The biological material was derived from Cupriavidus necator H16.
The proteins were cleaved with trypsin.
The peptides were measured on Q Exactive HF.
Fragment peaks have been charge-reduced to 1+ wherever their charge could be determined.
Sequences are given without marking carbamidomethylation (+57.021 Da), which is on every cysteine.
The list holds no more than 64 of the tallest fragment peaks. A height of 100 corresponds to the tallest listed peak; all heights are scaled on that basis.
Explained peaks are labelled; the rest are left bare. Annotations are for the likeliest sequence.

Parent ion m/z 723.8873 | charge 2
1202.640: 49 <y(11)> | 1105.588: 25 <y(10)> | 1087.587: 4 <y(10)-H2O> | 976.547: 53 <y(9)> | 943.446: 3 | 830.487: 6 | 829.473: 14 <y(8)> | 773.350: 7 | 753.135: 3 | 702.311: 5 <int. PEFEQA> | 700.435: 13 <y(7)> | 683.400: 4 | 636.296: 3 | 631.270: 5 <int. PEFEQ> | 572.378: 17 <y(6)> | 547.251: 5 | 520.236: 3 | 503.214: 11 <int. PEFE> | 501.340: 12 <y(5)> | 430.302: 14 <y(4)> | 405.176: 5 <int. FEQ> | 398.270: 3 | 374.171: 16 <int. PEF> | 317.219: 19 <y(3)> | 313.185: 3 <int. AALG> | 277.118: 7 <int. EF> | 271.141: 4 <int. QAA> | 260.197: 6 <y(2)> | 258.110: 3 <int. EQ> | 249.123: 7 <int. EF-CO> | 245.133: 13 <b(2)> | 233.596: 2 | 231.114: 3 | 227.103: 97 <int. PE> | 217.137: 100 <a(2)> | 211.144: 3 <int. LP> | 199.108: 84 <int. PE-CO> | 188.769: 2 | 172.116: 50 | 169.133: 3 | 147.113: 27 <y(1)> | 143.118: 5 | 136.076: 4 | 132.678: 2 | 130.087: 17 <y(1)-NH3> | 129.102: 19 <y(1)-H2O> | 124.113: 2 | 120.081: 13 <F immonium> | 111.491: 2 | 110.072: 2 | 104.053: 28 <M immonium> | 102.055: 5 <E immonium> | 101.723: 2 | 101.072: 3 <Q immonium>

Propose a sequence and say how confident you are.
MLPEFEQAALGLK
Assignment confidence: 0.99

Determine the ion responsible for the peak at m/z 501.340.
The peak at m/z 501.340 belongs to y(5), i.e. the last 5 residues (ALGLK), charge 1+.

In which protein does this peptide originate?
Trigger factor (tig, Q0KBK5), residues 206 to 218.

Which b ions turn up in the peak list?
b2.

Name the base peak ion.
That's a(2) at m/z 217.137, in other words the first 2 residues (ML), charge 1+, minus CO.